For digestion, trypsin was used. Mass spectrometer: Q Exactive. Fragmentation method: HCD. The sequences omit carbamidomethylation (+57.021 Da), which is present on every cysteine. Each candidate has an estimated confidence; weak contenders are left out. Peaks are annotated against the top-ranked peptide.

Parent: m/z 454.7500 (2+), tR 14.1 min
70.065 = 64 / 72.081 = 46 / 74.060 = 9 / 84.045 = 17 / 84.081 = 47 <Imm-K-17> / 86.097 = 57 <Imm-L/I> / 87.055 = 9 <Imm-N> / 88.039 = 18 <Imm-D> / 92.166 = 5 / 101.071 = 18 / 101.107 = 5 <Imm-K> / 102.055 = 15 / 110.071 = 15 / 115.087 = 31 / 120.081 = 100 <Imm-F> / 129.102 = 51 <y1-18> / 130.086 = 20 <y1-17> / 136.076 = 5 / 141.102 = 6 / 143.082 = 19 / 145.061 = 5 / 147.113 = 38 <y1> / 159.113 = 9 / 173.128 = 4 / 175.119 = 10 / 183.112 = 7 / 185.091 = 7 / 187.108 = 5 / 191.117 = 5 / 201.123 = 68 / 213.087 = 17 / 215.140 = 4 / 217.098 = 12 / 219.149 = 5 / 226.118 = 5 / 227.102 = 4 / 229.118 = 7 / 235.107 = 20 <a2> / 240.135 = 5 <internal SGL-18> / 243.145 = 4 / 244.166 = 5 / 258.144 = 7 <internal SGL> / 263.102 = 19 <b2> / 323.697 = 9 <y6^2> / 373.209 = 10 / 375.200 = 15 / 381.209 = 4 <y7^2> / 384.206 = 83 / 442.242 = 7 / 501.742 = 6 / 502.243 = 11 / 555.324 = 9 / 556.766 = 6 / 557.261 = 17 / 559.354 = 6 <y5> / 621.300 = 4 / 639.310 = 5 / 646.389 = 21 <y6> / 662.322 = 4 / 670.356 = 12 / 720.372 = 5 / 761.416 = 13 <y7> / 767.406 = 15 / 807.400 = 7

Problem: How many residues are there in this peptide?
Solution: 8 residues long.

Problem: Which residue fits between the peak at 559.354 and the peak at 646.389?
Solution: The gap is 87.035, which matches serine (S), residue mass 87.032.

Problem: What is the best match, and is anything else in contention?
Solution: FDSGLNKK (prob. 0.99)